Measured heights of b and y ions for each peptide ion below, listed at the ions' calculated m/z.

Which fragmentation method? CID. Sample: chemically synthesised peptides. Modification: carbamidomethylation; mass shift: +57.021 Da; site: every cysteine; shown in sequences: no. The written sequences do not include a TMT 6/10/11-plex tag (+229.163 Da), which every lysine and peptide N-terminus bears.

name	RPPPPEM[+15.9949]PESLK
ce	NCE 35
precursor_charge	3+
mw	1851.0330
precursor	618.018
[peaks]
339.218:10 (b4^2+)
376.276:38 (y1)
386.271:15 (b1)
387.745:12 (b5^2+)
401.747:33 (y5^2+)
452.266:100 (b6^2+)
475.265:7 (y6^2+)
483.324:1 (b2)
489.360:16 (y2)
525.784:74 (b7^2+)
539.786:7 (y7^2+)
574.310:8 (b8^2+)
576.392:59 (y3)
588.313:10 (y8^2+)
636.839:9 (y9^2+)
638.831:21 (b9^2+)
677.430:2 (b4)
682.348:12 (b10^2+)
685.365:6 (y10^2+)
705.434:12 (y4)
733.892:31 (y11^2+)
738.890:5 (b11^2+)
774.482:2 (b5)
802.487:70 (y5)
903.525:17 (b6)
949.523:9 (y6)
1050.560:9 (b7)
1078.565:3 (y7)
END

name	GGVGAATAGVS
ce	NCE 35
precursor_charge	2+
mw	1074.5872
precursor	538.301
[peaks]
642.377:14 (b6)
743.425:14 (b7)
814.462:29 (b8)
871.484:100 (b9)
END

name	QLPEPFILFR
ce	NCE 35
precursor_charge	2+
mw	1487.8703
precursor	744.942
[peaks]
322.187:2 (y2)
358.229:71 (b1)
435.271:4 (y3)
471.313:72 (b2)
548.355:2 (y4)
568.366:1 (b3)
695.424:1 (y5)
697.408:61 (b4)
792.477:64 (y6)
794.461:7 (b5)
921.519:2 (y7)
941.529:14 (b6)
1018.572:100 (y8)
1054.613:14 (b7)
1131.656:33 (y9)
1167.698:9 (b8)
1314.766:8 (b9)
END

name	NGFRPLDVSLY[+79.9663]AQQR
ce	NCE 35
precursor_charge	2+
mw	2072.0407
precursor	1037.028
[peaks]
303.178:2 (y2)
344.213:4 (b1)
401.235:5 (b2)
431.236:6 (y3)
473.213:12 (y7^2+)
502.273:11 (y4)
515.288:4 (b7^2+)
522.747:1 (y8^2+)
548.303:7 (b3)
564.822:5 (b8^2+)
580.261:3 (y9^2+)
608.338:2 (b9^2+)
636.803:1 (y10^2+)
704.404:46 (b4)
745.303:12 (y5)
763.380:6 (y12^2+)
801.457:3 (b5)
821.913:4 (b12^2+)
836.914:7 (y13^2+)
858.387:13 (y6)
865.425:24 (y14^2+)
885.943:5 (b13^2+)
914.541:27 (b6)
945.419:43 (y7)
949.972:20 (b14^2+)
1029.568:100 (b7)
1044.487:97 (y8)
1128.636:23 (b8)
1159.514:14 (y9)
1215.668:8 (b9)
1272.598:11 (y10)
1328.752:11 (b10)
1369.651:51 (y11)
1525.752:5 (y12)
1571.782:3 (b11)
1642.819:7 (b12)
1672.821:4 (y13)
1729.842:5 (y14)
1770.878:3 (b13)
1898.936:13 (b14)
END

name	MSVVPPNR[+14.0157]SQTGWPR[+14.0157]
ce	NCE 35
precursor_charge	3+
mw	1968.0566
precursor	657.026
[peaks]
189.135:2 (y1)
286.187:6 (y2)
361.211:11 (b1)
423.217:9 (y7^2+)
448.243:12 (b2)
472.267:5 (y3)
508.275:2 (y8^2+)
529.288:14 (y4)
547.311:43 (b3)
562.826:10 (b8^2+)
565.297:2 (y9^2+)
606.342:6 (b9^2+)
613.823:23 (y10^2+)
630.336:17 (y5)
646.380:100 (b4)
662.349:3 (y11^2+)
670.371:4 (b10^2+)
711.884:24 (y12^2+)
720.895:4 (b11^2+)
743.432:4 (b5)
749.406:30 (b12^2+)
758.394:13 (y6)
761.418:9 (y13^2+)
804.934:60 (y14^2+)
842.446:64 (b13^2+)
845.426:21 (y7)
890.972:13 (b14^2+)
954.528:6 (b7)
1124.645:1 (b8)
END

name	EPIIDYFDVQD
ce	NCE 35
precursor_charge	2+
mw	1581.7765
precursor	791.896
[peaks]
262.103:29 (y2)
359.213:16 (b1)
361.172:5 (y3)
476.199:11 (y4)
569.350:24 (b3)
623.267:15 (y5)
682.434:45 (b4)
797.461:23 (b5)
901.357:15 (y7)
960.524:44 (b6)
1014.441:10 (y8)
1107.592:37 (b7)
1222.619:47 (b8)
1224.578:10 (y10)
1321.688:100 (b9)
END